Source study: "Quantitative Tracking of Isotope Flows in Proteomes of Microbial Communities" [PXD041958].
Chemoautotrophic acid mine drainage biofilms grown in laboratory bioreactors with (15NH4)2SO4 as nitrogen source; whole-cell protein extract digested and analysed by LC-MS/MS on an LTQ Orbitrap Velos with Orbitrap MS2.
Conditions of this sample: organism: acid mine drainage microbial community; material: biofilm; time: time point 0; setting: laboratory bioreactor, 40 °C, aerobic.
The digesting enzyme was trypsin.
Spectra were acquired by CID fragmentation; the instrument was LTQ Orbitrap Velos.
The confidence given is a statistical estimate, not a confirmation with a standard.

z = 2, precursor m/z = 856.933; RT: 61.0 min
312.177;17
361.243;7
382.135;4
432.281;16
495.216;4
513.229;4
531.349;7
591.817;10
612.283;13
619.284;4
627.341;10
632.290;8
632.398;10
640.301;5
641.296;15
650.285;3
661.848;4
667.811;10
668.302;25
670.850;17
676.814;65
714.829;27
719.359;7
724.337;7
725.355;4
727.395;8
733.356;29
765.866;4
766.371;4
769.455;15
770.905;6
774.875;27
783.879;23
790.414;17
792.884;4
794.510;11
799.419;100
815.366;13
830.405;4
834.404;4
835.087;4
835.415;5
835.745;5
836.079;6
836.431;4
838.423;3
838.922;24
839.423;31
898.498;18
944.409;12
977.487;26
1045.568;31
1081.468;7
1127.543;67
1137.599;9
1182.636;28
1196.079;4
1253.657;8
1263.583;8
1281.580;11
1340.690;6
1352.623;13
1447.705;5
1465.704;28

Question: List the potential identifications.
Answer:
  DGSLSAHFEHTVAITK - 0.99

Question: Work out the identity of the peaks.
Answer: 799.419: y15++, 676.814: b13++, 1045.568: y9, 733.356: b14++, 1182.636: y10, 1465.704: b14, 774.875: b15-H2O++, 668.302: b7, 783.879: b15++, 898.498: y8, 790.414: y15-H2O++, 670.850: y12++, 432.281: y4, 641.296: b12++, 769.455: y7, 815.366: b8, 1352.623: b13, 944.409: b9, 1281.580: b12, 632.398: y6, 627.341: y11++, 667.811: b13-H2O++, 591.817: y10++, 632.290: b12-H2O++, 1263.583: b12-H2O, 1253.657: y11, 727.395: y13++, 531.349: y5, 361.243: y3, 1081.468: b10, 1340.690: y12, 770.905: y14++, 640.301: a7, 1447.705: b14-H2O, 513.229: b6-H2O, 661.848: y12-H2O++, 650.285: b7-H2O